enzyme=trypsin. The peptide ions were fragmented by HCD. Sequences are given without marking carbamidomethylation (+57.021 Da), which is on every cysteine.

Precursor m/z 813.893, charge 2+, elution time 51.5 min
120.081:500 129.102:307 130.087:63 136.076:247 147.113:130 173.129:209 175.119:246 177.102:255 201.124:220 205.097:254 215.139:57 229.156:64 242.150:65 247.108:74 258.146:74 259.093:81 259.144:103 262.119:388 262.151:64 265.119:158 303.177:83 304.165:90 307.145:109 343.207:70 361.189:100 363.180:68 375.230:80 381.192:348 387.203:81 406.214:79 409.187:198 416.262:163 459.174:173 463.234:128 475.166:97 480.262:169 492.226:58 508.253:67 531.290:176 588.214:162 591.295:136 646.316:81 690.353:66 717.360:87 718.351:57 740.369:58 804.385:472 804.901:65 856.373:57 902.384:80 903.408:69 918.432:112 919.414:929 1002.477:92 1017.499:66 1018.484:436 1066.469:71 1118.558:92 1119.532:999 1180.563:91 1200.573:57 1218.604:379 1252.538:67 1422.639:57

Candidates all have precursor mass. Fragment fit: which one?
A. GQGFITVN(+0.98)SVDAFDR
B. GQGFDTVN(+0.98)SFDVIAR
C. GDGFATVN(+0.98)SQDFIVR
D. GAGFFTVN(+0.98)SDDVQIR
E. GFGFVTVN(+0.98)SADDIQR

E
Matched b and y ions by option: 3 for A, 1 for B, 1 for C, 2 for D and 15 for E.

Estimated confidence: almost certain
Peak identities:
120.081  imm. F
173.129  internal VT-CO
175.119  y1
177.102  a2
201.124  internal VT
205.097  b2
242.150  internal IQ
262.119  b3
303.177  y2
304.165  internal GFV
381.192  a4
409.187  b4
416.262  y3
480.262  a5
508.253  b5
531.290  y4
591.295  b6-H2O
646.316  y5
717.360  y6
804.385  y7
902.384  y8-NH3
919.414  y8
1018.484  y9
1119.532  y10
1218.604  y11